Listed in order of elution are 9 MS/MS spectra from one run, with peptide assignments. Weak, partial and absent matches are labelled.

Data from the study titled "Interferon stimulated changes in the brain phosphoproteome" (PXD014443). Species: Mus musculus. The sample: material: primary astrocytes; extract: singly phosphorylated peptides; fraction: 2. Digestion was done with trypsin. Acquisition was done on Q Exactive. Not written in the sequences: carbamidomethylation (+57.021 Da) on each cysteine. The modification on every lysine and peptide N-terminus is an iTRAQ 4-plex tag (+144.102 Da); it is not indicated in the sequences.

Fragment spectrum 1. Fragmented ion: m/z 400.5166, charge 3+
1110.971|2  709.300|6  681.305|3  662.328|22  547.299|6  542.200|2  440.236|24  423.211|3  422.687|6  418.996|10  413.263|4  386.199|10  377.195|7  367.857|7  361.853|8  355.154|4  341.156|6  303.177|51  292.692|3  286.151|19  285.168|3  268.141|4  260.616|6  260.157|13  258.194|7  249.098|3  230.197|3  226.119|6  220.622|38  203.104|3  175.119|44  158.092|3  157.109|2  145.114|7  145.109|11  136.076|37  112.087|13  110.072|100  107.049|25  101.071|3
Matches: {"LYS(+79.97)GDHQR": "99%"}
Matched peaks: immonium H (110.072) | y2 (303.177) | y1 (175.119) | y3(2+) (220.622) | immonium Y (136.076) | y3 (440.236) | b5-98 (662.328) | y2-17 (286.151) | immonium R-17 (112.087) | tag ion (145.109) | b1 (258.194) | prec-98(3+) (367.857) | y6-98(2+) (341.156) | b4-98 (547.299) | y7-98(2+) (422.687) | y2-18 (285.168) | y1-17 (158.092) | y3-17 (423.211) | immonium Q (101.071) | y6-98 (681.305) | a1 (230.197) | y1-18 (157.109)

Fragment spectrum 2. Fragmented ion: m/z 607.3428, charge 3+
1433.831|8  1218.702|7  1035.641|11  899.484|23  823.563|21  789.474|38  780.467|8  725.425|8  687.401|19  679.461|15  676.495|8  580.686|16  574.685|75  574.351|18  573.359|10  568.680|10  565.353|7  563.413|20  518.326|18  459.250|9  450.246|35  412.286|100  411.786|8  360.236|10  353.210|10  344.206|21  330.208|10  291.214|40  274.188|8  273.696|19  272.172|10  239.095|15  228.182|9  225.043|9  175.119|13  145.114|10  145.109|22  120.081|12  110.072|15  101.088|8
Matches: {"SKS(+79.97)NPDFLKK": "60%", "S(+79.97)KSNPDFLKK": "35%"}
The peaks do not settle the modification site.
Matched peaks for the first candidate: y4(2+) (412.286) | prec-98(3+) (574.685) | y1 (291.214) | b6-98(2+) (450.246) | b6-98 (899.484) | tag ion (145.109) | b4-98(2+) (344.206) | y4 (823.563) | y2 (563.413) | b4-98 (687.401) | y2-17(2+) (273.696) | y6(2+) (518.326) | immonium F (120.081) | y6 (1035.641) | b3-98 (573.359) | y3 (676.495) | y1-17 (274.188) | y8-98 (1218.702)

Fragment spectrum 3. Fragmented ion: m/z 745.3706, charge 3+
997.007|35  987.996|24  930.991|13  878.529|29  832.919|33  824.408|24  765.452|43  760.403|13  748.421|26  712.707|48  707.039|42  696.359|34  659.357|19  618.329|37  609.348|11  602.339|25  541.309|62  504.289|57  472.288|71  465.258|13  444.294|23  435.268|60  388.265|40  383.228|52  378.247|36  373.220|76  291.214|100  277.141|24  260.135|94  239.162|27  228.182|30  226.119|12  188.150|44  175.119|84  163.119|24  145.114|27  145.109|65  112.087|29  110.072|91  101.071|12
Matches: {"DLVHRLPGGNNSNNS(+79.97)GSK": "95%"}
Matched peaks: y1 (291.214) | b1 (260.135) | immonium H (110.072) | b2 (373.220) | b3 (472.288) | tag ion (145.109) | y3 (435.268) | y4-98 (504.289) | b5(2+) (383.228) | prec-98(3+) (712.707) | b5 (765.452) | y5-98 (618.329) | y2 (378.247) | y15-98(2+) (832.919) | immonium R-17 (112.087) | b6 (878.529) | b5-17 (748.421) | b10(2+) (602.339) | a3 (444.294) | b11(2+) (659.357) | b4 (609.348)

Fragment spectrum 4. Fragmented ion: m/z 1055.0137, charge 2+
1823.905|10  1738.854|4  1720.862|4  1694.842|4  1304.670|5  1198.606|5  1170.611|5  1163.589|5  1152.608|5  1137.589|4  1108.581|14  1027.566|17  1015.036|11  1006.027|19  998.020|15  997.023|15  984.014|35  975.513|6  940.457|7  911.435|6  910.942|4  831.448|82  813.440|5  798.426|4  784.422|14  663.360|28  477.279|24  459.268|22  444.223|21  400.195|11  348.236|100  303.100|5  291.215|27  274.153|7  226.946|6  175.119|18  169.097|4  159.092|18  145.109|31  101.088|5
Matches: {"ETS(+79.97)PTRGEPVPAWEGK": "95%"}
Matched peaks: y2 (348.236) | y6 (831.448) | tag ion (145.109) | y4 (663.360) | y1 (291.215) | y3 (477.279) | y3-18 (459.268) | b3-98 (444.223) | prec-98(2+) (1006.027) | immonium W (159.092) | y8 (1027.566) | y13(2+) (784.422) | b1 (274.153) | y6-18 (813.440) | internal PA (169.097) | b6-98 (798.426)

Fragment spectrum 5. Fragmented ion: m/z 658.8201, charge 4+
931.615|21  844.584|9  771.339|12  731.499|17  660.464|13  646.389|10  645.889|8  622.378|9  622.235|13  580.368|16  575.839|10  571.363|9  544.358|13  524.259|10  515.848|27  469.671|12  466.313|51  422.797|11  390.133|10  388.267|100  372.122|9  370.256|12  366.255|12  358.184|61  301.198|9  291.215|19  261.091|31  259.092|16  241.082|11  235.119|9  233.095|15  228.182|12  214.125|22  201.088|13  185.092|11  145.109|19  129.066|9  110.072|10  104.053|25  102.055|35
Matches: {"SGS(+79.97)PSDNSGAEEMEVSLAKPK": "95%"}
Matched peaks: y2 (388.267) | b3-98 (358.184) | y6(2+) (466.313) | immonium E (102.055) | internal EM (261.091) | y7(2+) (515.848) | immonium M (104.053) | y6 (931.615) | y1 (291.215) | tag ion (145.109) | y4 (731.499) | y8(2+) (580.368) | internal EE (259.092) | internal EM-28 (233.095) | internal AE (201.088) | y3 (660.464) | b5-18 (622.235) | internal SLAK (544.358) | y4(2+) (366.255) | y2-18 (370.256) | b7-98 (771.339) | y5(2+) (422.797) | internal EE-18 (241.082) | internal PS (185.092) | y9(2+) iso1 (646.389) | internal EEM (390.133) | y8-18(2+) (571.363) | internal EEM-18 (372.122) | internal GA (129.066) | y5 (844.584) | y9(2+) (645.889)

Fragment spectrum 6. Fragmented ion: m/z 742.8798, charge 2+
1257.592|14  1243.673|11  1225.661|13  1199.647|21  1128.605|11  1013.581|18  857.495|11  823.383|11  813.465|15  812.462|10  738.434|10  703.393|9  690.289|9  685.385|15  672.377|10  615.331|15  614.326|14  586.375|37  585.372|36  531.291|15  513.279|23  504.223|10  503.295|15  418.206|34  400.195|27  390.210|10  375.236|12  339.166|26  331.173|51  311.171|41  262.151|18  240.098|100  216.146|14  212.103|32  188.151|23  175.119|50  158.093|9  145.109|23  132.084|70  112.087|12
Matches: {"ADSLTTS(+79.97)PILSR": "75%", "ADSLT(+79.97)TSPILSR": "15%", "ADSLTT(+79.97)SPILSR": "5%"}
The peaks do not settle the modification site.
Matched peaks for the first candidate: b2 (331.173) | y1 (175.119) | y5 (585.372) | b3 (418.206) | b3-18 (400.195) | tag ion (145.109) | a1 (188.151) | b4-18 (513.279) | y2 (262.151) | a4 (503.295) | b4 (531.291) | b5-18 (614.326) | b1 (216.146) | y3 (375.236) | immonium R-17 (112.087) | a3 (390.210) | y1-17 (158.093)

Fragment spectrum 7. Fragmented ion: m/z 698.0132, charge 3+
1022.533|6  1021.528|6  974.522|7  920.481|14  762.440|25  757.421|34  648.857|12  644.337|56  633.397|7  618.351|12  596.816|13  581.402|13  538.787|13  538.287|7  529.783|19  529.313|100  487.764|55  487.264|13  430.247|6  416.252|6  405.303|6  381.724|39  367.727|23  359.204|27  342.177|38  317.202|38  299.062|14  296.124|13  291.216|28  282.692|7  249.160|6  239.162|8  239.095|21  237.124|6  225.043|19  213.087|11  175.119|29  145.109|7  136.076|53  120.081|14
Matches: {"KFS(+79.97)EPNTYIDGLPSR": "90%"}
Matched peaks: y5 (529.313) | y6 (644.337) | immonium Y (136.076) | b4-98(2+) (381.724) | b3-98(2+) (317.202) | y3-17 (342.177) | y7 (757.421) | y1 (175.119) | y3 (359.204) | b4-98 (762.440) | immonium F (120.081) | y8 (920.481) | b6-98(2+) (487.264) | tag ion (145.109) | b2(2+) (282.692) | b3-98 (633.397) | y9 iso1 (1022.533) | b5-98(2+) (430.247) | y9 (1021.528)

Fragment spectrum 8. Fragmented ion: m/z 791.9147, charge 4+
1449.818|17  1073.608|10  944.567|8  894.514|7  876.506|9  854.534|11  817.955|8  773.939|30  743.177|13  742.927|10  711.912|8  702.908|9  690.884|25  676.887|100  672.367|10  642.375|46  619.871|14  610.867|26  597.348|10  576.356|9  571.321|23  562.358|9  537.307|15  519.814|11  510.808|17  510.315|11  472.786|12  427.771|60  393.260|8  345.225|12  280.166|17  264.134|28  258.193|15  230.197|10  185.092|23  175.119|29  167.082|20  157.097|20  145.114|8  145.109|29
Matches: {"LSPAKS(+79.97)PSLSPSPPS(+79.97)PIEKTPLGER": "98%"}
Matched peaks: y11-98(2+) (676.887) | b6-98(2+) (427.771) | y10(2+) (642.375) | y13-98(2+) (773.939) | tag ion (145.109) | y1 (175.119) | y5 (571.321) | internal SP (185.092) | internal SP-28 (157.097) | internal SP-18 (167.082) | y12-98 (1449.818) | b1 (258.193) | y8(2+) (537.307) | b10-98(2+) (619.871) | y7(2+) (472.786) | b2 (345.225) | b8-98(2+) (519.814) | b6-98 (854.534) | y6 (672.367) | y8 (1073.608) | a1 (230.197) | b9-98(2+) (576.356) | b5(2+) (393.260) | y7 (944.567) | b12-98(2+) (711.912)

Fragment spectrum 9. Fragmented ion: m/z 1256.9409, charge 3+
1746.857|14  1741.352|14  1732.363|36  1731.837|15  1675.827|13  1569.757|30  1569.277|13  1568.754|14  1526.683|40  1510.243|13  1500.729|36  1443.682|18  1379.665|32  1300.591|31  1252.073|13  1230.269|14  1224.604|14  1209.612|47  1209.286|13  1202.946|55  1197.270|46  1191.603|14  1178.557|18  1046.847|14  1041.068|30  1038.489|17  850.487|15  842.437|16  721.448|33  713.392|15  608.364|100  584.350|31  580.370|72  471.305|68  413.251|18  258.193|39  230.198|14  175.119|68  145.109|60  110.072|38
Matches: {"IVNHLEKESQEFLRS(+79.97)PEAEEEEEQVM(+15.99)VR": "80%", "IVNHLEKES(+79.97)QEFLRSPEAEEEEEQVM(+15.99)VR": "10%"}
The peaks do not settle the modification site.
Matched peaks for the first candidate: b4 (608.364) | a4 (580.370) | b3 (471.305) | y1 (175.119) | tag ion (145.109) | b1 (258.193) | immonium H (110.072) | b5 (721.448) | y5-64 (584.350) | b15-98(2+) (1041.068) | y17-98(2+) (1038.489) | y7-64 (842.437) | y6-64 (713.392) | b6 (850.487) | a1 (230.198)